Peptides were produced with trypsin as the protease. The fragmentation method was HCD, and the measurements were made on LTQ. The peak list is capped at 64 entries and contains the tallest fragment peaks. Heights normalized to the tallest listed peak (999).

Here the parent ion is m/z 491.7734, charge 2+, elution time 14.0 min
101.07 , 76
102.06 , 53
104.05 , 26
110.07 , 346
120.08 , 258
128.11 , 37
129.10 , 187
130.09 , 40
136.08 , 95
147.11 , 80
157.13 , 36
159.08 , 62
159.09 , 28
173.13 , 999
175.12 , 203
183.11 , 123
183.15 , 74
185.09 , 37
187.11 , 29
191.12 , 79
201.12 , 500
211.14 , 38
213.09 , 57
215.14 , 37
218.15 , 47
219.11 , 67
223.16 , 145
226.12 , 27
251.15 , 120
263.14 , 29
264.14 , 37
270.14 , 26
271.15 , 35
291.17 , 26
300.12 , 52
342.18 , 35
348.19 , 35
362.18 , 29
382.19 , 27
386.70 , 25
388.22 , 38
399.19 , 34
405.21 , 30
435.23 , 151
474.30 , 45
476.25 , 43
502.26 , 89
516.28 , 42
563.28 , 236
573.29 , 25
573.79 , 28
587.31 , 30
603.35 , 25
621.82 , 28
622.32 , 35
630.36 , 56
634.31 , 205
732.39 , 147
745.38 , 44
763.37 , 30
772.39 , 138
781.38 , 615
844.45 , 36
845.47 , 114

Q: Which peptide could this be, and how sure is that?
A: HLEELVSR (90%)

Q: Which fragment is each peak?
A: imm E (102.06) | imm H (110.07) | y1 (175.12) | a2 (223.16) | b2 (251.15) | b3-H2O (362.18) | y4 (474.30) | y5 (603.35) | b5 (622.32) | y6 (732.39) | y7 (845.47)

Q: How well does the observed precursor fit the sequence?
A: We calculate m/z 491.7694, so the error is +8.0 ppm.

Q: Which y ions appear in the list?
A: y1, y4, y5, y6 and y7.

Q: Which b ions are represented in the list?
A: b2 and b5.